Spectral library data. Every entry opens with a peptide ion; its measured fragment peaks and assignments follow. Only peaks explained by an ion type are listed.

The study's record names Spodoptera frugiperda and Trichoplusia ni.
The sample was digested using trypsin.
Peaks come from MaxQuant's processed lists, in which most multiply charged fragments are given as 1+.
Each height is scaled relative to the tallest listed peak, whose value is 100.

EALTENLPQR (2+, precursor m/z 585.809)
158.092 = 13 [y1-NH3],
173.092 = 42 [a2],
175.119 = 100 [y1],
183.076 = 27 [b2-H2O],
201.087 = 55 [b2],
296.158 = 12 [b3-H2O],
345.140 = 12 [int. TEN],
383.203 = 32 [y3-NH3],
397.207 = 14 [b4-H2O],
400.230 = 91 [y3],
513.314 = 23 [y4],
627.356 = 54 [y5],
756.399 = 54 [y6],
857.446 = 82 [y7],
970.532 = 20 [y8]
How sure: 99%